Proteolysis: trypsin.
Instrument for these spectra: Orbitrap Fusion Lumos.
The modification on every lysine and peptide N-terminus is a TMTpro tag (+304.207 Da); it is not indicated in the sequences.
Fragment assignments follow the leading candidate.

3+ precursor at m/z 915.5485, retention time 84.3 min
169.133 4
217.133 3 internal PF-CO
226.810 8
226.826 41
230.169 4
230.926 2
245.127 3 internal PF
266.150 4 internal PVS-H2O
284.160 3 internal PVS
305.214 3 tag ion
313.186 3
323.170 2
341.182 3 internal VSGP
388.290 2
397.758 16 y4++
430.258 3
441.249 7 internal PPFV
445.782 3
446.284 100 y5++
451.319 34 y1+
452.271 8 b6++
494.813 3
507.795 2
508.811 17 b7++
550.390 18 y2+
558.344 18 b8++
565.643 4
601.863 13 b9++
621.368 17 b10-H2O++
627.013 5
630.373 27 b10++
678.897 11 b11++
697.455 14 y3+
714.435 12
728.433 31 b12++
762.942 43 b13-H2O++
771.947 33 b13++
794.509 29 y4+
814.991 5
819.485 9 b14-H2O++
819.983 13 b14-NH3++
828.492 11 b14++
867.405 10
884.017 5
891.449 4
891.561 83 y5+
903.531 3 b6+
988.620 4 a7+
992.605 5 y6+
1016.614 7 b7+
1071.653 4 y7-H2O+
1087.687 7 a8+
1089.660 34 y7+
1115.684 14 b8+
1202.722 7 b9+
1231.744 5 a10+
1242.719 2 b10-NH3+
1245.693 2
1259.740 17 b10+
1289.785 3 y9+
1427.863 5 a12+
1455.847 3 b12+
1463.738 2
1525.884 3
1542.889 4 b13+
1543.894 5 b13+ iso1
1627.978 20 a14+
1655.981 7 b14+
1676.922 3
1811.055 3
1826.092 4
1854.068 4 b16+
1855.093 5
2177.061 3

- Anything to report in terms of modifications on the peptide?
  No, none.

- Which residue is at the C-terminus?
  K, lysine.

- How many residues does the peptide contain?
  It has 21 residues.

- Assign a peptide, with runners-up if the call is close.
  RGANVTLVSGPVSLPTPPFVK
Estimated confidence: confident, 99%
Alternatives: none found

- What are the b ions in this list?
  b6, b7, b8, b9, b10, b11, b12, b13, b14 and b16.

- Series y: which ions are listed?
  y1, y2, y3, y4, y5, y6, y7 and y9.

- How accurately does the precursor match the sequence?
  Using the theoretical m/z of 915.5488, one obtains an error of -0.3 ppm.

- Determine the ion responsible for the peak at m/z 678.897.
  Ion: b11++. m/z: 678.897. Corresponds to the first 11 residues (RGANVTLVSGP), charge 2+.